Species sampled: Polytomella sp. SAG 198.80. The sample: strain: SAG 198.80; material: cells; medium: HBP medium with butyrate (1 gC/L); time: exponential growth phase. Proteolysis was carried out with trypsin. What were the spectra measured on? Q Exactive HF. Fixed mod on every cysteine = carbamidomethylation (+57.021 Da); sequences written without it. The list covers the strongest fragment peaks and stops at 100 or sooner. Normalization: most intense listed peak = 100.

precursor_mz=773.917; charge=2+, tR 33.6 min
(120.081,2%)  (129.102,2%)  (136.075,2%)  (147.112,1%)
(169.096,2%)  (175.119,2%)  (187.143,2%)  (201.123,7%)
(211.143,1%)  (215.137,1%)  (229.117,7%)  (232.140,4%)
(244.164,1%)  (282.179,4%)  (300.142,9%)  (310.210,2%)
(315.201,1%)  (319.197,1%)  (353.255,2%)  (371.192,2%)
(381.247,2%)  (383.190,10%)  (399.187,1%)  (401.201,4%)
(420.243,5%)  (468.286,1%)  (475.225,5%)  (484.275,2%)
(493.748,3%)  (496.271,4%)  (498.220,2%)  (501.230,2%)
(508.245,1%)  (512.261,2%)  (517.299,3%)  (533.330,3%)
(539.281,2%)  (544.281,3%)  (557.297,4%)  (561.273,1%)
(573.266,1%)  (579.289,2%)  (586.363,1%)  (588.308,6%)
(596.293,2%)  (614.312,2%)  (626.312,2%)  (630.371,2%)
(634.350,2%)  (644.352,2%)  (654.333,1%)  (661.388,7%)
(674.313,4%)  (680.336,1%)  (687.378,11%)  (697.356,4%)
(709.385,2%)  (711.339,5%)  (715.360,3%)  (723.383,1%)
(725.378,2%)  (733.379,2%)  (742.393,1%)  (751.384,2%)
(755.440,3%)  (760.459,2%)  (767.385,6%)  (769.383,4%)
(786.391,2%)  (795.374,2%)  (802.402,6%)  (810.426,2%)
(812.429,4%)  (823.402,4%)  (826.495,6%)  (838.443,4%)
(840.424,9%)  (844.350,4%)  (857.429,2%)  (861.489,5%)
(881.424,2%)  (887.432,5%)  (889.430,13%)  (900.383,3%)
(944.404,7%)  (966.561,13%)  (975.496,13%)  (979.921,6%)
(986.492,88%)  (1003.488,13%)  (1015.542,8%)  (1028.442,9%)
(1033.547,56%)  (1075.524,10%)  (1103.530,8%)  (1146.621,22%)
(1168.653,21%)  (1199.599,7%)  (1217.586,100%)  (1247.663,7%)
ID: DLATIGDTVQITATK
Match probability: 99%
Matched intensity: 24% | Backbone bonds with an ion: 11 of 14 | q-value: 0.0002 | Protein: DNA sliding clamp PCNA (PPAR00522_LOCUS1929, A0A6U0TM54) | Residues: 153-167 | Order not fixed by the main ion series: D1-L2, G6-D7, A13-T14
Labelled peaks: 1033.55 = y10 | 1146.62 = y11 | 383.19 = b4-H2O | 1015.54 = y10-H2O | 229.12 = b2 | 661.39 = y6 | 1247.66 = y12 | 201.12 = a2 | 420.24 = y4 | 861.49 = y8 | 401.20 = b4 | 496.27 = b5-H2O | 769.38 = b8-H2O | 533.33 = y5 | 760.46 = y7 | 129.10 = y1-H2O | 644.35 = y6-NH3 | 147.11 = y1 | 319.20 = y3
Apparently also in the isolation window: AATSGRPGAAYVDIPSDVLGADGR (3+), giving 175.12 = y1 | 232.14 = y2 | 475.23 = y5 | 544.28 = b6 | 588.31 = y6 | 687.38 = y7 | 802.40 = y8 | 840.42 = b10 | 889.43 = y9 | 986.49 = y10 | 1003.49 = b11 | 1217.59 = b13